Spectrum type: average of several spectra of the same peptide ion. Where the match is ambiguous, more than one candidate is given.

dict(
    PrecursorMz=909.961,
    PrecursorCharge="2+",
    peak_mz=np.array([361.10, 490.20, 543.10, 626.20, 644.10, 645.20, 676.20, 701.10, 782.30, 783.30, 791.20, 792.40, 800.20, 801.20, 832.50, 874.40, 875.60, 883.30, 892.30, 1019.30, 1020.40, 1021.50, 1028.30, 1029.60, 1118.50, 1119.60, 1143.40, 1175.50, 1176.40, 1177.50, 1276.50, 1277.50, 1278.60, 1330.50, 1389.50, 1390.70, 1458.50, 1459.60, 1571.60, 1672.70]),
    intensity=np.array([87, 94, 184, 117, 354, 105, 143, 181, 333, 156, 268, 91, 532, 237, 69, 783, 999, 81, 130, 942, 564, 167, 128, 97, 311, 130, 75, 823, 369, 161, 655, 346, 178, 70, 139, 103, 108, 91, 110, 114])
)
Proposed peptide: GVC(cam)LITGVDLDDAELTK (prob. 99%)
Modifications: carbamidomethylation on C3
Theoretical neutral mass: 1817.9081 Da
Protein match: Uncharacterized protein YciH (yciH, P08245)
Location: 46-62
Taxon: Escherichia coli
Residues whose order the peaks leave open: G1-L4, D9-L10, D12-A13
Fragment matches:
y3: 361.10
y4: 490.20
y6: 676.20
y7: 791.20
y9: 1019.30
y10: 1118.50
y11: 1175.50
y12: 1276.50
y13: 1389.50
b5: 543.10
b6: 644.10
b7: 701.10
b8: 800.20
b10: 1028.30
b11: 1143.40
b14: 1458.50
b15: 1571.60
b16: 1672.70
b6-18: 626.20
b8-18: 782.30
b6+i: 645.20
b8-18+i: 783.30
b8+i: 801.20
y9+i: 1020.40
y10+i: 1119.60
y11+i: 1176.40
y12+i: 1277.50
y13+i: 1390.70
b14+i: 1459.60

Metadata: Derived from Escherichia coli. Fragmentation used: CID. The fragment scans are low resolution (about ±0.5 m/z).